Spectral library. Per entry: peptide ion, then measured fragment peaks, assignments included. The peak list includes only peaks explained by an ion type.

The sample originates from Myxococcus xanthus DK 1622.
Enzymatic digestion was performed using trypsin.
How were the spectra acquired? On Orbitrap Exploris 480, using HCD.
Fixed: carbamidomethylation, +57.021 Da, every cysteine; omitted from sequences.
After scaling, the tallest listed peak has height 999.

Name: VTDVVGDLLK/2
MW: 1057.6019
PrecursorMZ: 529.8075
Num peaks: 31
260.197 68 y2
272.125 50 VGD internal
286.140 59 GDL internal
288.154 10 a3
298.140 186 b3-H2O
314.169 21 DVV internal
316.150 307 b3
371.190 11 DVVG internal
373.283 77 y3
385.210 44 VGDL internal
387.225 95 a4
397.208 20 b4-H2O
399.227 34 GDLL internal
415.219 116 b4
470.293 22 y4-H2O
480.272 14 y9 2+
486.294 15 a5
488.309 37 y4
514.291 10 b5
527.317 10 y5-H2O
545.330 352 y5
571.308 31 b6
644.398 559 y6
686.341 44 b7
743.466 277 y7
799.419 28 b8
841.461 11 y8-NH3
858.493 999 y8
894.499 12 b9-H2O
941.525 43 y9-H2O
959.542 471 y9
Conf.: very strong

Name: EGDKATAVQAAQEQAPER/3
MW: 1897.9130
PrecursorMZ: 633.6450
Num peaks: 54
258.109 117 QE internal
271.141 69 QAA internal
291.655 48 y5-H2O 2+
299.172 40 AVQ internal
304.161 29 y2
311.135 34 AQE-H2O internal
329.144 41 AQE internal
377.692 174 b8-H2O 2+
384.187 57 y3-NH3
386.696 101 b8 2+
399.198 38 QAAQ internal
401.216 604 y3
412.187 30 b4-H2O
420.205 191 y7-H2O 2+
429.210 47 y7 2+
441.720 143 b9-H2O 2+
450.726 497 b9 2+
456.218 53 y8-NH3 2+
464.730 48 y8 2+
472.251 514 y4
477.239 179 b10-H2O 2+
483.225 60 b5-H2O
486.244 384 b10 2+
500.248 35 y9 2+
501.233 72 b5
521.763 56 b11 2+
555.276 76 y10-H2O 2+
555.767 68 y10-NH3 2+
582.300 31 y5-H2O
583.289 93 y5-NH3
600.310 562 y5
650.314 47 b13 2+
655.306 332 b7-H2O
673.314 360 b7
711.338 62 y6-H2O
726.370 33 y14-H2O 2+
729.354 881 y6
749.856 44 b15 2+
754.374 253 b8-H2O
772.385 473 b8
839.405 42 y7-H2O
840.381 249 y7-NH3
857.413 999 y7
882.431 158 b9-H2O
900.445 170 b9
928.450 559 y8
953.478 66 b10-H2O
971.484 114 b10
982.467 80 y9-NH3
999.490 450 y9
1024.508 38 b11-H2O
1042.527 113 b11
1110.515 39 y10-NH3
1127.558 73 y10
Conf.: very strong

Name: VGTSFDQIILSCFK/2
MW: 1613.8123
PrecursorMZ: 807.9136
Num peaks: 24
258.144 179 b3
294.181 187 y2
327.167 140 b4-H2O
350.133 76 SFD internal
357.176 99 DQI internal
454.206 244 y3
474.237 81 b5-H2O
541.244 843 y4
654.328 839 y5
717.323 94 b7-H2O
767.413 999 y6
798.912 209 precursor-H2O 2+
799.419 272 precursor-H2O 2+ isotope
830.414 105 b8-H2O
848.419 103 b8
880.494 508 y7
943.488 83 b9-H2O
991.524 164 y8-NH3
1008.556 368 y8
1106.565 82 y9-NH3
1123.579 823 y9
1270.646 466 y10
1357.683 389 y11
1515.767 154 y13
Conf.: very strong